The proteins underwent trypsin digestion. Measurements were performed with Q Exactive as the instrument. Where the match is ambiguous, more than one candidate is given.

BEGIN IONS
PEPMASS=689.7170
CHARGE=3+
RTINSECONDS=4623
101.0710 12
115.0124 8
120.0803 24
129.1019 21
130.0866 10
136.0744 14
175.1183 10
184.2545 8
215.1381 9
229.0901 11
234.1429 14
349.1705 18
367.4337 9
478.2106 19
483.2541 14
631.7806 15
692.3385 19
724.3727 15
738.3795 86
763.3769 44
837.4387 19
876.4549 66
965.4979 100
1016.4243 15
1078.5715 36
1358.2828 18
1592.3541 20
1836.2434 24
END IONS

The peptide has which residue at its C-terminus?
Lysine, symbol K.

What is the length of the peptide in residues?
19 residues in total.

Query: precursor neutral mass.
A neutral mass of 2066.129 Da follows from (m/z − 1.00728) × 3.

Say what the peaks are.
m/z 234.1429: y2
m/z 349.1705: y3
m/z 478.2106: y4
m/z 692.3385: y6
m/z 763.3769: y7
m/z 876.4549: y8
m/z 738.3795: b7
m/z 837.4387: b8
m/z 965.4979: b9
m/z 483.2541: b9^2+
m/z 1078.5715: b10
m/z 129.1019: y1-H2O
m/z 130.0866: y1-NH3
m/z 215.1381: int(TI)
m/z 101.0710: imm Q

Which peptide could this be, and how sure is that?
THALLSDVQLLLATIEDSK - almost certain

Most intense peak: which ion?
Assignment for m/z 965.4979: b9, i.e. the first 9 residues (THALLSDVQ), charge 1+.

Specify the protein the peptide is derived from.
Myosin XVIIIb (Myo18b, E9PV66), residues 1847 to 1865.

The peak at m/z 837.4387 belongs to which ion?
Peak at m/z 837.4387, assigned b8: the first 8 residues (THALLSDV), charge 1+.